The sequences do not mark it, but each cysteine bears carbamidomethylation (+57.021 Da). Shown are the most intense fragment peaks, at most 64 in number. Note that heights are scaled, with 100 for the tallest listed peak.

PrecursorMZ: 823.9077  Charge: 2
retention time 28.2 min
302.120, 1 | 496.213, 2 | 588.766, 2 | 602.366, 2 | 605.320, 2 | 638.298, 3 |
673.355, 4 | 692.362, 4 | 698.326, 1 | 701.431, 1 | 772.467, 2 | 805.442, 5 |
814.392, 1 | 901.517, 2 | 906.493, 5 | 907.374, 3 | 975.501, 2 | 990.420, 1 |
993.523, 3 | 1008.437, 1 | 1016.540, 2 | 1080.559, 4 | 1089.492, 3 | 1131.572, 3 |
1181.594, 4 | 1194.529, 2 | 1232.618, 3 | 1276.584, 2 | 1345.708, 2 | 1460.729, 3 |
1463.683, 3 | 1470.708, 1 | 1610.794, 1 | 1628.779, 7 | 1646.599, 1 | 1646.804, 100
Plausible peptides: {"WDLTDDEAVELGKR": "strong, 90%"}
Modified residues: none
Elemental formula: C71H111N19O26
Precursor error: +3.7 ppm
Matched intensity: 66%
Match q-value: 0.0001
Measured neutral mass: 1645.801 Da
Order not fixed by the main ion series: E10-R14
Ions assigned:
302.120, 1 b2+ | 496.213, 2 ? | 588.766, 2 ? | 602.366, 2 y5+ | 605.320, 2 ? | 638.298, 3 ? |
673.355, 4 y12++ | 692.362, 4 ? | 698.326, 1 ? | 701.431, 1 y6+ | 772.467, 2 y7+ | 805.442, 5 ? |
814.392, 1 ? | 901.517, 2 y8+ | 906.493, 5 ? | 907.374, 3 ? | 975.501, 2 ? | 990.420, 1 ? |
993.523, 3 ? | 1008.437, 1 ? | 1016.540, 2 y9+ | 1080.559, 4 ? | 1089.492, 3 ? | 1131.572, 3 y10+ |
1181.594, 4 ? | 1194.529, 2 ? | 1232.618, 3 y11+ | 1276.584, 2 ? | 1345.708, 2 y12+ | 1460.729, 3 y13+ |
1463.683, 3 ? | 1470.708, 1 ? | 1610.794, 1 ? | 1628.779, 7 ? | 1646.599, 1 ? | 1646.804, 100 precursor+

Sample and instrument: The origin of the sample is Phytophthora nicotianae. Conditions of this sample: material: zoospore flagella membrane fraction; time: zoospore stage; medium: V8 liquid medium, then 2% water agar for 7 days, zoospores released in water; extract: membrane-enriched (Mem-PER), SDS-PAGE gel band in-gel tryptic digest. Enzymatic digestion was performed using trypsin. The instrument was timsTOF Pro.